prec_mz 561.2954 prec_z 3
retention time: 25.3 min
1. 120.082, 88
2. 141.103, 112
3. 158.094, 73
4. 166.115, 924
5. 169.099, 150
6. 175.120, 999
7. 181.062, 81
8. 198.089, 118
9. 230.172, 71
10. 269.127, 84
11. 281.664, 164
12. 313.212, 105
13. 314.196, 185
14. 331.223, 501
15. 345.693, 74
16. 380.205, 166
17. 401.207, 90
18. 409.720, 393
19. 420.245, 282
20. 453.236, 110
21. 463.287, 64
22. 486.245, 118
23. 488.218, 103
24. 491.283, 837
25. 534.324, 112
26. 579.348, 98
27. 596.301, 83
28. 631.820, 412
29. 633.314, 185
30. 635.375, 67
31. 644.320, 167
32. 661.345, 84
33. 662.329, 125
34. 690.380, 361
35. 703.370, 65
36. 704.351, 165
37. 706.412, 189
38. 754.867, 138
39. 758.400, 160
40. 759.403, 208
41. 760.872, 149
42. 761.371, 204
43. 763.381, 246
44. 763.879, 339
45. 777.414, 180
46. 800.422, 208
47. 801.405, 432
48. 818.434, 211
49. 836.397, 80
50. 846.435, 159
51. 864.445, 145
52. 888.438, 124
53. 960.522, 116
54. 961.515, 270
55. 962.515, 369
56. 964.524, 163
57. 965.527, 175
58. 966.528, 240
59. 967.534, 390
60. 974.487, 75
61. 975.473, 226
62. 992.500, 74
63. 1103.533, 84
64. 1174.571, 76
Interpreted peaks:
175.120 y1
166.115 y2²⁺
491.283 b2
331.223 y2
801.405 y7-NH3
631.820 y12²⁺
409.720 y7²⁺
690.380 b4
420.245 b1
975.473 y9-NH3
818.434 y7
759.403 b5-H2O
800.422 y7-H2O
633.314 y5-NH3
314.196 y2-NH3
777.414 b5
644.320 int PAFGDR
704.351 y6-NH3
846.435 b6-H2O
169.099 int PA
864.445 b6
888.438 y8-NH3
486.245 y4-NH3
141.103 int PA-CO
534.324 a3
453.236 y8²⁺
313.212 y2-H2O
488.218 int PAFGD
401.207 y7-NH3²⁺
120.082 imm F
1103.533 y10-NH3
596.301 y11²⁺
1174.571 y11-NH3
974.487 y9-H2O
992.500 y9
158.094 y1-NH3
703.370 y6-H2O
463.287 a2
Rank 1: [+304.2071]-DAAQSSPAFGDRR 99%
Elemental formula: C64[13C]7H113N21[15N]2O24 | Calculated monoisotopic mass: 1680.8504 Da | Precursor mass error: +8.3 ppm | Share of listed intensity explained: 67% | Order not shown by the fragments: A3-Q4, P7-D11

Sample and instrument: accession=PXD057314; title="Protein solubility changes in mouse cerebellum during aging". Organism of origin: Mus musculus. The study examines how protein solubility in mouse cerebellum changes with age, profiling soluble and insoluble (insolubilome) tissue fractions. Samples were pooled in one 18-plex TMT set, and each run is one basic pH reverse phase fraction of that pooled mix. The sample: run type: fraction series; material: cerebellum; fraction: 42. Proteolysis: trypsin. Setup: Orbitrap Exploris 480, HCD.